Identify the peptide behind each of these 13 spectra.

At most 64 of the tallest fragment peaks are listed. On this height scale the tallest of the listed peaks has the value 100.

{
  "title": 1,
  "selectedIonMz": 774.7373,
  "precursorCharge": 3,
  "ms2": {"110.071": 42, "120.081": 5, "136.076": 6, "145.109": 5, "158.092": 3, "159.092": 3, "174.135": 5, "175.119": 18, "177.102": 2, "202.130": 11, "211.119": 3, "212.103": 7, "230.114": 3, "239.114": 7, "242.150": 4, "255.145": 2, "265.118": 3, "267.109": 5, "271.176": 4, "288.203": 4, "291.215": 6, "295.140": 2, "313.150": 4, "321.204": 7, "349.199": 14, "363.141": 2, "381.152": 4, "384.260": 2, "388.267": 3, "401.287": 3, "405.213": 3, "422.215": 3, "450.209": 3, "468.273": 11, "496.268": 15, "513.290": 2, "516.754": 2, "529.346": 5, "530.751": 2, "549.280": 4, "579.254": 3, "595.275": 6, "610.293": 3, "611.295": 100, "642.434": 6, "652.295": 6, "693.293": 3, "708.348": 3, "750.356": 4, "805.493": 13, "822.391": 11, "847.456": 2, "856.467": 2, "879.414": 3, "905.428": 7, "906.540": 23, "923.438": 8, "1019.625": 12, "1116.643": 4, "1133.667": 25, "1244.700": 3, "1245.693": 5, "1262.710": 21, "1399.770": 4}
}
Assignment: [+144.1021]-GFFDPNTHENLTYLQLLR
Confidence: near certain
Modified residues: an iTRAQ 4-plex tag on the N-terminus
Explained intensity: 93%
Annotation:
175.12: y1
288.20: y2
401.29: y3
529.35: y4
642.43: y5
805.49: y6
906.54: y7
1019.63: y8
1133.67: y9
1262.71: y10
1399.77: y11
856.47: y14 2+
202.13: b1
349.20: b2
496.27: b3
611.30: b4
708.35: b5
822.39: b6
923.44: b7
530.75: b8 2+
595.28: b9 2+
652.30: b10 2+
158.09: y1-NH3
271.18: y2-NH3
384.26: y3-NH3
1116.64: y9-NH3
1244.70: y10-H2O
1245.69: y10-NH3
847.46: y14-H2O 2+
905.43: b7-H2O
750.36: b12-H2O 2+
174.14: a1
321.20: a2
468.27: a3
211.12: internal TH-CO
212.10: internal PN
239.11: internal TH
242.15: internal LQ
265.12: internal TY
267.11: internal HE
295.14: internal PNT-H2O
313.15: internal PNT
363.14: internal HEN-H2O
381.15: internal HEN
405.21: internal YLQ
450.21: internal PNTH
579.25: internal PNTHE
693.29: internal PNTHEN
110.07: H immonium
120.08: F immonium
136.08: Y immonium
145.11: whole tag

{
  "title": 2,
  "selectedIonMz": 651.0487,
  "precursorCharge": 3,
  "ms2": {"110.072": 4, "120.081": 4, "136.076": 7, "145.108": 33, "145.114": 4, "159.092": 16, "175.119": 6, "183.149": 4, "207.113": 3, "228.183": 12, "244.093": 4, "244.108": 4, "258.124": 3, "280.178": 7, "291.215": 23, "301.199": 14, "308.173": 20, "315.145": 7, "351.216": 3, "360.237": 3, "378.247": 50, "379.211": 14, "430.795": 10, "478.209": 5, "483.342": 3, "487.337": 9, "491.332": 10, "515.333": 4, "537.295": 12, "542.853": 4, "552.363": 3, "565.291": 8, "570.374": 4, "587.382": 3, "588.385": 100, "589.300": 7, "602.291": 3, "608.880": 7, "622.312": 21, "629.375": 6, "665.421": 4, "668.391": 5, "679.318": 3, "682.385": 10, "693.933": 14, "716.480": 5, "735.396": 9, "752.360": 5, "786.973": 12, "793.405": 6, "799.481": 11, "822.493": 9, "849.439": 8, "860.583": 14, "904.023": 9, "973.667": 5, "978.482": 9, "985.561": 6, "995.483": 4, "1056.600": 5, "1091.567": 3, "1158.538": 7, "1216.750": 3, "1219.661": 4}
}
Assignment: [+144.1021]-YAWGLNELK[+144.1021]PISK[+144.1021]
Confidence: near certain
Modified residues: an iTRAQ 4-plex tag on the N-terminus, an iTRAQ 4-plex tag on K9 and an iTRAQ 4-plex tag on K13
Explained intensity: 77%
Annotation:
291.22: y1
378.25: y2
491.33: y3
588.39: y4
860.58: y5
430.80: y5 2+
973.67: y6
487.34: y6 2+
1216.75: y8
608.88: y8 2+
665.42: y9 2+
693.93: y10 2+
786.97: y11 2+
822.49: y12 2+
308.17: b1
379.21: b2
565.29: b3
622.31: b4
735.40: b5
849.44: b6
978.48: b7
1091.57: b8
682.39: b9 2+
360.24: y2-H2O
570.37: y4-H2O
542.85: y7-H2O 2+
280.18: a1
351.22: a2
537.30: a3
244.09: internal NE
244.11: internal WG
258.12: internal AW
315.15: internal AWG
483.34: internal LK[+144.1021]P
515.33: internal ELK[+144.1021]
629.38: internal NELK[+144.1021]
136.08: Y immonium
159.09: W immonium
145.11: whole tag

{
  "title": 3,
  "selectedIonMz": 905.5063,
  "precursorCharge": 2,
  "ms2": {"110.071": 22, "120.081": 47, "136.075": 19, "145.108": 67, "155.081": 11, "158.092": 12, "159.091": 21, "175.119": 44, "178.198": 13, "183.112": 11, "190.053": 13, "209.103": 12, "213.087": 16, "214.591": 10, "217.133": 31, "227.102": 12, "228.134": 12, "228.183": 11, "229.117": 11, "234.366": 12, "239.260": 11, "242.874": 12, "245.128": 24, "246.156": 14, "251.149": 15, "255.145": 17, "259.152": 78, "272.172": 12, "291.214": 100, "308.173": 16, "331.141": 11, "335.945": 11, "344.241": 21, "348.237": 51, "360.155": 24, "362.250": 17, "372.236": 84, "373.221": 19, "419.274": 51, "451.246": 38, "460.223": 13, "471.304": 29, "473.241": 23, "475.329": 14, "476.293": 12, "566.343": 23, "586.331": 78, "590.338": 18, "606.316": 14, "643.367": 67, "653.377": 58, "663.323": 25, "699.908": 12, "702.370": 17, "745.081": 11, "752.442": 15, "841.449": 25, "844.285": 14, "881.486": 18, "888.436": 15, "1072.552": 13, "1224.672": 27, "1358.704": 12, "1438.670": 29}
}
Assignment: [+144.1021]-NLVDPFVEVSFAGK[+144.1021]
Confidence: near certain
Modified residues: an iTRAQ 4-plex tag on the N-terminus and an iTRAQ 4-plex tag on K14
Explained intensity: 54%
Annotation:
291.21: y1
348.24: y2
419.27: y3
566.34: y4
653.38: y5
752.44: y6
881.49: y7
1224.67: y10
259.15: b1
372.24: b2
471.30: b3
586.33: b4
344.24: a2
213.09: internal DP
217.13: internal PF-CO
229.12: internal VE
245.13: internal PF
360.16: internal DPF
473.24: internal PFVE
120.08: F immonium
145.11: whole tag

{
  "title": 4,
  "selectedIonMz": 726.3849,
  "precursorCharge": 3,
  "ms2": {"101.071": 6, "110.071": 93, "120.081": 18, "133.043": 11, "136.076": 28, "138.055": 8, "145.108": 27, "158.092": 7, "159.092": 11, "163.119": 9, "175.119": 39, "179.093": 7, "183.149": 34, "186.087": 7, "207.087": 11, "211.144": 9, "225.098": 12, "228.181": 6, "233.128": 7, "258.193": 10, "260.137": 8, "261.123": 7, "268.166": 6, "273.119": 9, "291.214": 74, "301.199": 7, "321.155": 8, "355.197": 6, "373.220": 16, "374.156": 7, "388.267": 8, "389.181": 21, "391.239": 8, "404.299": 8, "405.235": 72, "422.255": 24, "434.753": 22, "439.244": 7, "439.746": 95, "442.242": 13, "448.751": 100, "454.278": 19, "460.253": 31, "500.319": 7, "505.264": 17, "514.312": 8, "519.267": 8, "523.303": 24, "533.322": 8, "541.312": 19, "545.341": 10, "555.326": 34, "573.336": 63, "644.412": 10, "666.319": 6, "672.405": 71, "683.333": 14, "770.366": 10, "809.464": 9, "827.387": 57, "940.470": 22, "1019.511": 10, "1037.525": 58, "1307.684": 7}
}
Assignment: [+144.1021]-DISLVHSMIPLGSC[+57.0215]TMK[+144.1021]
Confidence: near certain
Modified residues: an iTRAQ 4-plex tag on the N-terminus, carbamidomethylation on C14 and an iTRAQ 4-plex tag on K17
Explained intensity: 75%
Annotation:
291.21: y1
422.26: y2
523.30: y3
683.33: y4
770.37: y5
827.39: y6
940.47: y7
1037.53: y8
519.27: y8 2+
260.14: b1
373.22: b2
460.25: b3
573.34: b4
672.41: b5
809.46: b6
405.24: b6 2+
448.75: b7 2+
1019.51: y8-H2O
442.24: b3-H2O
555.33: b4-H2O
439.75: b7-H2O 2+
505.26: b8-H2O 2+
545.34: a4
644.41: a5
183.15: internal IP-CO
207.09: internal HS-H2O
211.14: internal IP
225.10: internal HS
268.17: internal PLG
355.20: internal PLGS
110.07: H immonium
133.04: C(cam) immonium
145.11: whole tag

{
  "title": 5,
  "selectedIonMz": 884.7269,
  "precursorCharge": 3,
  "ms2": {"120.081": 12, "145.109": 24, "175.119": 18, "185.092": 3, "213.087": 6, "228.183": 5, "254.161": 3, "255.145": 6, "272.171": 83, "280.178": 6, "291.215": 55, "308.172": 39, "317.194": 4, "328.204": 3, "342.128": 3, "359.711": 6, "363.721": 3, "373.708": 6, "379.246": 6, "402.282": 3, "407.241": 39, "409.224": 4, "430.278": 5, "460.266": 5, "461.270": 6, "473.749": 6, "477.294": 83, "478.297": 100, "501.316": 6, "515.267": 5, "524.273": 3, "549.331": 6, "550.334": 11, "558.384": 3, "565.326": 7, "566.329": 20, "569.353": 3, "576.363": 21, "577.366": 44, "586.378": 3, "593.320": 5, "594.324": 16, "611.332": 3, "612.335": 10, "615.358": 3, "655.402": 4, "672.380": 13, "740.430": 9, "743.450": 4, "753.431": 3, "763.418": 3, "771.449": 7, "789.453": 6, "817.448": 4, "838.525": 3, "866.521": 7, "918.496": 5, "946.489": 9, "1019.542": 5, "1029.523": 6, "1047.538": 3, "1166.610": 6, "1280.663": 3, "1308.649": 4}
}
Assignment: [+144.1021]-RVSVC[+57.0215]AETFNPDEEEEDNDPR
Confidence: very likely
Modified residues: an iTRAQ 4-plex tag on the N-terminus and carbamidomethylation on C5
Explained intensity: 27%
Annotation:
175.12: y1
272.17: y2
586.38: b4
373.71: b5 2+
817.45: b6
409.22: b6 2+
946.49: b7
473.75: b7 2+
1047.54: b8
524.27: b8 2+
1308.65: b10
254.16: y2-H2O
255.15: y2-NH3
569.35: b4-NH3
1029.52: b8-H2O
515.27: b8-H2O 2+
558.38: a4
789.45: a6
918.50: a7
1019.54: a8
342.13: internal PDE
120.08: F immonium
145.11: whole tag

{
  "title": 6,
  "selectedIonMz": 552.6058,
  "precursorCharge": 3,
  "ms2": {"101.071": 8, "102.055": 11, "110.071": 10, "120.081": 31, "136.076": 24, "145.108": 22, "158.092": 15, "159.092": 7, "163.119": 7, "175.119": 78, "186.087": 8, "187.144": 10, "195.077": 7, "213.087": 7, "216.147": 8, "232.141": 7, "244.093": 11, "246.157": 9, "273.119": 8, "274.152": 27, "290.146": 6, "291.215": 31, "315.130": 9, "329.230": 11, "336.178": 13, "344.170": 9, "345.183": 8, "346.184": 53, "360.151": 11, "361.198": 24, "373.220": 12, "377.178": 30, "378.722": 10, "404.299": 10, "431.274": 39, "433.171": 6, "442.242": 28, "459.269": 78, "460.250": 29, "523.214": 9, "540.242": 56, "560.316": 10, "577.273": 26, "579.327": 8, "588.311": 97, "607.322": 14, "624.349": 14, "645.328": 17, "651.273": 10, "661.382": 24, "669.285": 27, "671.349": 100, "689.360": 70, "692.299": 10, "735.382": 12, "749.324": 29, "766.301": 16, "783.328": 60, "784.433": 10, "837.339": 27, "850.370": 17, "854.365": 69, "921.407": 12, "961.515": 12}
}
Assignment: [+144.1021]-SGGIETIANEYSDR
Confidence: near certain
Modified residues: an iTRAQ 4-plex tag on the N-terminus
Explained intensity: 65%
Annotation:
175.12: y1
290.15: y2
377.18: y3
540.24: y4
669.29: y5
783.33: y6
854.37: y7
232.14: b1
346.18: b3
459.27: b4
588.31: b5
689.36: b6
158.09: y1-NH3
273.12: y2-NH3
360.15: y3-NH3
523.21: y4-NH3
651.27: y5-H2O
766.30: y6-NH3
837.34: y7-NH3
671.35: b6-H2O
784.43: b7-H2O
431.27: a4
560.32: a5
186.09: internal AN
244.09: internal NE
315.13: internal ANE
102.06: E immonium
136.08: Y immonium
145.11: whole tag

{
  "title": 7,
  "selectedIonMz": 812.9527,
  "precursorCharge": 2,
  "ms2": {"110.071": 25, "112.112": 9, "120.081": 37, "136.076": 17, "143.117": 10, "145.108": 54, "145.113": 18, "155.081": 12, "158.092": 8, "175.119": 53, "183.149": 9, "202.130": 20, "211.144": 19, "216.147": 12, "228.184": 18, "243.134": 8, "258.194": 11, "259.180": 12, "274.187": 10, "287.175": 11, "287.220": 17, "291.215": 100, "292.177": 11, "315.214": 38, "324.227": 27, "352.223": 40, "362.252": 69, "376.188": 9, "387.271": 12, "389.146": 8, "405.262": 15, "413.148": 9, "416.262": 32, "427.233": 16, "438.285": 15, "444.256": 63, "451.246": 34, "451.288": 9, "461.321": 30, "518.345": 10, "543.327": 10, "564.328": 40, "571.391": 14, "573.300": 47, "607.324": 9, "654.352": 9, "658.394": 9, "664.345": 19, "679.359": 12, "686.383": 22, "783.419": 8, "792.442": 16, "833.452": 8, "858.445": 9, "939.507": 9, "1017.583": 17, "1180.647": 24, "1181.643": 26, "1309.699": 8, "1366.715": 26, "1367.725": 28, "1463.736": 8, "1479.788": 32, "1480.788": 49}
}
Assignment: [+144.1021]-GIEELFLDLC[+57.0215]K[+144.1021]
Confidence: very likely
Modified residues: an iTRAQ 4-plex tag on the N-terminus, carbamidomethylation on C10 and an iTRAQ 4-plex tag on K11
Explained intensity: 43%
Annotation:
291.22: y1
451.25: y2
564.33: y3
679.36: y4
792.44: y5
939.51: y6
1181.64: y8
202.13: b1
315.21: b2
444.26: b3
573.30: b4
686.38: b5
833.45: b6
274.19: y1-NH3
287.22: a2
416.26: a3
376.19: internal FLD
389.15: internal DLC[+57.0215]
120.08: F immonium
145.11: whole tag

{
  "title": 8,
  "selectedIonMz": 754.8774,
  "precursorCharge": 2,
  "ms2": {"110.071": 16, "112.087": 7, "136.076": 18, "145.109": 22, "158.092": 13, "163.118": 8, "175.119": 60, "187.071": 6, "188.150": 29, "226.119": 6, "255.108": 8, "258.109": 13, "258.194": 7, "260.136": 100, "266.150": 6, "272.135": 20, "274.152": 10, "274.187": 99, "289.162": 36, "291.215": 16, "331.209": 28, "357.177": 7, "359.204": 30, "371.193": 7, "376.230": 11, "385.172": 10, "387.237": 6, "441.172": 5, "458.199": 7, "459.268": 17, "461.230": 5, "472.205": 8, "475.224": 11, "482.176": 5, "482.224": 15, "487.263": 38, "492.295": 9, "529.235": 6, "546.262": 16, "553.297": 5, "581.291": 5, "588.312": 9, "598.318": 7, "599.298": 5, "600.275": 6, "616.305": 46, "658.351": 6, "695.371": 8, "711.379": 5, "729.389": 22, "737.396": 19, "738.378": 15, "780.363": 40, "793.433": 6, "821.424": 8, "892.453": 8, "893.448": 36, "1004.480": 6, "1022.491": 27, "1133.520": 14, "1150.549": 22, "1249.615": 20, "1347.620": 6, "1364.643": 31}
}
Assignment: [+144.1021]-DVQELYAAGENR
Confidence: near certain
Modified residues: an iTRAQ 4-plex tag on the N-terminus
Explained intensity: 64%
Annotation:
175.12: y1
289.16: y2
475.22: y4
546.26: y5
780.36: y7
893.45: y8
1022.49: y9
1150.55: y10
1249.62: y11
260.14: b1
359.20: b2
487.26: b3
616.31: b4
729.39: b5
892.45: b6
158.09: y1-NH3
272.14: y2-NH3
458.20: y4-NH3
529.24: y5-NH3
600.28: y6-NH3
1004.48: y9-H2O
1133.52: y10-NH3
711.38: b5-H2O
331.21: a2
459.27: a3
588.31: a4
187.07: internal GE
258.11: internal QE
357.18: internal VQE
371.19: internal QEL
112.09: R-NH3 immonium
136.08: Y immonium
145.11: whole tag

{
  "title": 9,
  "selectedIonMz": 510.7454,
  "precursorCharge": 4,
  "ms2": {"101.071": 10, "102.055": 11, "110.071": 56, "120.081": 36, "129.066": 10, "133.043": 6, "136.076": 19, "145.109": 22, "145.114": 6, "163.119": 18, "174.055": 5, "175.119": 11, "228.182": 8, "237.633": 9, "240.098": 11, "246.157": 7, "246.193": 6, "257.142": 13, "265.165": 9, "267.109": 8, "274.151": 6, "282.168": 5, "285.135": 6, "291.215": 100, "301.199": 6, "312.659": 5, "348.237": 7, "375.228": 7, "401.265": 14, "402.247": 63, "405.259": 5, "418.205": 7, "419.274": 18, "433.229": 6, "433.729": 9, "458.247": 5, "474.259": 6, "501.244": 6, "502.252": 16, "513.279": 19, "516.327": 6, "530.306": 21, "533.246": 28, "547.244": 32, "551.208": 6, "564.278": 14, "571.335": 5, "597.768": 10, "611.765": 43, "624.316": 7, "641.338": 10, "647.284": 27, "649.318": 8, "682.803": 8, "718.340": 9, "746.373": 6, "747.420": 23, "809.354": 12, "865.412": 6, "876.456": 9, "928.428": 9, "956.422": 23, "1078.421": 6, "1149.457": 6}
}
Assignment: [+144.1021]-HGYFC[+57.0215]FHEAAEQQK[+144.1021]
Confidence: near certain
Modified residues: an iTRAQ 4-plex tag on the N-terminus, carbamidomethylation on C5 and an iTRAQ 4-plex tag on K14
Explained intensity: 66%
Annotation:
291.22: y1
419.27: y2
747.42: y5
282.17: b1
502.25: b3
649.32: b4
809.35: b5
956.42: b6
547.24: b7 2+
611.77: b8 2+
647.28: b9 2+
682.80: b10 2+
401.27: y2-H2O
402.25: y2-NH3
530.31: y3-NH3
474.26: a3
928.43: a6
257.14: internal FH-CO
267.11: internal HE
285.14: internal FH
101.07: Q immonium
102.06: E immonium
110.07: H immonium
120.08: F immonium
133.04: C(cam) immonium
136.08: Y immonium
145.11: whole tag

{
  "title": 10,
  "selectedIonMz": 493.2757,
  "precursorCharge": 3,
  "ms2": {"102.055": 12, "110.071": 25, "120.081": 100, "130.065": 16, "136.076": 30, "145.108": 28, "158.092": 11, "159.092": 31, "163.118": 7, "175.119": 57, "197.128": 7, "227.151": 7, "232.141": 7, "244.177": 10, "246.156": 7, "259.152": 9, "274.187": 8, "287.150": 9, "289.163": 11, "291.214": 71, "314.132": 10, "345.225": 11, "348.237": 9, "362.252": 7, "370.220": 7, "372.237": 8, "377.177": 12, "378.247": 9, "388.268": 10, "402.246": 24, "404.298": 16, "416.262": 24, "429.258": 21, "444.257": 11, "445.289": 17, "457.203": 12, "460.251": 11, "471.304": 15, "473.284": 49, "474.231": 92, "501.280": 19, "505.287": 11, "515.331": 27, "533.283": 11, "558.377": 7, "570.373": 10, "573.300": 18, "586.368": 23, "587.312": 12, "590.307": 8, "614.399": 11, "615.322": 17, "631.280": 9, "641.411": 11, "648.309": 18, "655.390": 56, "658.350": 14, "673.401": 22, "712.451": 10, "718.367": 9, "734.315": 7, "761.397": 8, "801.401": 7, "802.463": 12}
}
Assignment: [+144.1021]-VTAGISFAIPSDR
Confidence: near certain
Modified residues: an iTRAQ 4-plex tag on the N-terminus
Explained intensity: 48%
Annotation:
175.12: y1
377.18: y3
474.23: y4
587.31: y5
658.35: y6
244.18: b1
345.23: b2
416.26: b3
473.28: b4
586.37: b5
673.40: b6
158.09: y1-NH3
457.20: y4-NH3
655.39: b6-H2O
802.46: b7-H2O
388.27: a3
445.29: a4
120.08: F immonium
145.11: whole tag

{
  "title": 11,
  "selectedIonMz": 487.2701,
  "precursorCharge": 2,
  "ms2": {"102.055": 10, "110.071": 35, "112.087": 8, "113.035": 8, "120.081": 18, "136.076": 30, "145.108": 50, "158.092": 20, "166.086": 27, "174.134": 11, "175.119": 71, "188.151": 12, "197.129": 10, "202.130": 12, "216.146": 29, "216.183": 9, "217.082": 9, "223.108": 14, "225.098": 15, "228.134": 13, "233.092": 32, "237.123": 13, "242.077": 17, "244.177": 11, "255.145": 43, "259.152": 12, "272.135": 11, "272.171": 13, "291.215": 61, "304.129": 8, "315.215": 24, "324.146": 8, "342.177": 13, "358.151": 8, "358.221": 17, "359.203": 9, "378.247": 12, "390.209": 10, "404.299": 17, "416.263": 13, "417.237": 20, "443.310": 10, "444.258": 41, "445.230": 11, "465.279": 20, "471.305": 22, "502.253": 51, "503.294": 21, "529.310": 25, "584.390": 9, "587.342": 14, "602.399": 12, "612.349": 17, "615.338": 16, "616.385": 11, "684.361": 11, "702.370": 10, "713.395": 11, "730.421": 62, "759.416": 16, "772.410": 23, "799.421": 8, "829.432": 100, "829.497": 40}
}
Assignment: [+144.1021]-GGWGISPR
Confidence: near certain
Modified residues: an iTRAQ 4-plex tag on the N-terminus
Explained intensity: 35%
Annotation:
175.12: y1
272.17: y2
359.20: y3
529.31: y5
772.41: y7
202.13: b1
259.15: b2
445.23: b3
502.25: b4
615.34: b5
702.37: b6
799.42: b7
158.09: y1-NH3
255.15: y2-NH3
342.18: y3-NH3
228.13: y4-NH3 2+
684.36: b6-H2O
174.13: a1
417.24: a3
587.34: a5
112.09: R-NH3 immonium
145.11: whole tag

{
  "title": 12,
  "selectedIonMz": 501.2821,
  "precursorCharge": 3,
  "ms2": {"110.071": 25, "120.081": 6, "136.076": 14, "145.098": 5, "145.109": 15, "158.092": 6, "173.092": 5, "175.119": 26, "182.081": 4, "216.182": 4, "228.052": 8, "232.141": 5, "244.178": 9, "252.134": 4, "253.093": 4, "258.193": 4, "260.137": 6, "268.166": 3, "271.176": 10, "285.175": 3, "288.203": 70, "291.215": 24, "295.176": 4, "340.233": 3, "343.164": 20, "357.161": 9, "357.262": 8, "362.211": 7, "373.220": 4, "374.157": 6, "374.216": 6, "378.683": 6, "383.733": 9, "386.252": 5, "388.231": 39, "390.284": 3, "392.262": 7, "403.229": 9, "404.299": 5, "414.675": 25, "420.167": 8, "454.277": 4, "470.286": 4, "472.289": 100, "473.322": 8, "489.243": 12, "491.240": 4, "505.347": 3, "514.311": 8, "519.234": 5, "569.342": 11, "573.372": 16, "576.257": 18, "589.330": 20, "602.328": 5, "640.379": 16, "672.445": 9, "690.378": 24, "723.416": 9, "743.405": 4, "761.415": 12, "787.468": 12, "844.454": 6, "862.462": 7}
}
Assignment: [+144.1021]-VIDPATATSVDLR
Confidence: near certain
Modified residues: an iTRAQ 4-plex tag on the N-terminus
Explained intensity: 50%
Annotation:
175.12: y1
288.20: y2
403.23: y3
589.33: y5
690.38: y6
761.42: y7
862.46: y8
244.18: b1
357.26: b2
472.29: b3
569.34: b4
640.38: b5
158.09: y1-NH3
271.18: y2-NH3
743.41: y7-H2O
844.45: y8-H2O
454.28: b3-H2O
723.42: b6-H2O
216.18: a1
145.10: internal AT-CO
173.09: internal AT
145.11: whole tag

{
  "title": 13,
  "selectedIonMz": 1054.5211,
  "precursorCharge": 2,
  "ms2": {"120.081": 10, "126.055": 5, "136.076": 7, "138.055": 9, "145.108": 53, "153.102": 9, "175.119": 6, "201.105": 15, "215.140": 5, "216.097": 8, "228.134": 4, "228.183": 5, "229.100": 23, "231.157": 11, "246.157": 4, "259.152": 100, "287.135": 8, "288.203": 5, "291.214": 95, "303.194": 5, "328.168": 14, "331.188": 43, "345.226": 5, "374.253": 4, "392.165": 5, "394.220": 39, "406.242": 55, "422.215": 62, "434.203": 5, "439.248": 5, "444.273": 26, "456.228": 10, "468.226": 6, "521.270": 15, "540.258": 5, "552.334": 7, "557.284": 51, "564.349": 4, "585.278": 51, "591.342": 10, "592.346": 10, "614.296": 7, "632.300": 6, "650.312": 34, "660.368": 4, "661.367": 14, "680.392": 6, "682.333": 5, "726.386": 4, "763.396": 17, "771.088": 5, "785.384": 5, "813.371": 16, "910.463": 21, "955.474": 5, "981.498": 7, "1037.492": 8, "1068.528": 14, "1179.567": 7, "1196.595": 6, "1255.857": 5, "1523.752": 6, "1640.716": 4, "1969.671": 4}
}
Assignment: [+144.1021]-NYYPMVQSAFIEDDK[+144.1021]
Confidence: very likely
Modified residues: an iTRAQ 4-plex tag on the N-terminus and an iTRAQ 4-plex tag on K15
Explained intensity: 76%
Annotation:
291.21: y1
406.24: y2
521.27: y3
650.31: y4
763.40: y5
910.46: y6
981.50: y7
1068.53: y8
1196.60: y9
1523.75: y12
259.15: b1
422.22: b2
585.28: b3
682.33: b4
813.37: b5
632.30: y4-H2O
1179.57: y9-NH3
231.16: a1
394.22: a2
557.28: a3
201.11: internal PM-CO
216.10: internal QS
228.13: internal VQ
229.10: internal PM
287.14: internal QSA
328.17: internal PMV
392.17: internal YPM
434.20: internal QSAF
456.23: internal PMVQ
614.30: internal PMVQSA
120.08: F immonium
136.08: Y immonium
145.11: whole tag

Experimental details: Species: Mus musculus. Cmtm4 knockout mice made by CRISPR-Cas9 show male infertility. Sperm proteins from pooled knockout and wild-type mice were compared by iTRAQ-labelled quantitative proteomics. Experimental condition: material: sperm; itraq mix: Cmtm4 knockout and wild type. The digest was prepared with trypsin. Acquisition instrument: Q Exactive.